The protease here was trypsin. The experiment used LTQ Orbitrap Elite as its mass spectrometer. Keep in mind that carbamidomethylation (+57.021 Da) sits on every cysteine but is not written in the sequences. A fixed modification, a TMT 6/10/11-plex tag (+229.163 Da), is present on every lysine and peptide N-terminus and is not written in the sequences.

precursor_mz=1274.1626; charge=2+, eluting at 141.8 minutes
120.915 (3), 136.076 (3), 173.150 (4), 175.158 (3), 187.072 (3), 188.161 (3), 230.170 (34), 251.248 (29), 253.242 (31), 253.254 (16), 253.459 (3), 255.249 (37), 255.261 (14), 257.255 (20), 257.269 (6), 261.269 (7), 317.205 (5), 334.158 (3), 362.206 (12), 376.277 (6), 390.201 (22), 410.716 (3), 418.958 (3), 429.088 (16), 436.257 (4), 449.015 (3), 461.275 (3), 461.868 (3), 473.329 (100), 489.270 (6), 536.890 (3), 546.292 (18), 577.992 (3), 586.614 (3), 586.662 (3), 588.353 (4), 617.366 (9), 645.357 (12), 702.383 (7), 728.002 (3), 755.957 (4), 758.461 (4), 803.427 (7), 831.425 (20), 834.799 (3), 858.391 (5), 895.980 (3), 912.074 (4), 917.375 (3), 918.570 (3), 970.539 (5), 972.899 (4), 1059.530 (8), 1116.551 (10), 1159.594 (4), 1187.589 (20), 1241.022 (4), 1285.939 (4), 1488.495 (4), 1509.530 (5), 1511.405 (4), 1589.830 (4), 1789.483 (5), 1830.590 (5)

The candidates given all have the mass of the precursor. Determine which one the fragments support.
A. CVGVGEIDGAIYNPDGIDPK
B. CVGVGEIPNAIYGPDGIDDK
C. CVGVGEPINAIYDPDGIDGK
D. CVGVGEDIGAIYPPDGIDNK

Pick A, CVGVGEIDGAIYNPDGIDPK.

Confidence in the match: high, 99%
Assigned peaks: Y immonium at 136.076; internal-GE at 187.072; tag ion at 230.170; a1 at 362.206; y1 at 376.277; b1 at 390.201; a2 at 461.275; y2 at 473.329; b2 at 489.270; b3 at 546.292; y3 at 588.353; a4 at 617.366; b4 at 645.357; b5 at 702.383; y5 at 758.461; a6 at 803.427; b6 at 831.425; y7 at 970.539; b8 at 1059.530; b9 at 1116.551; a10 at 1159.594; b10 at 1187.589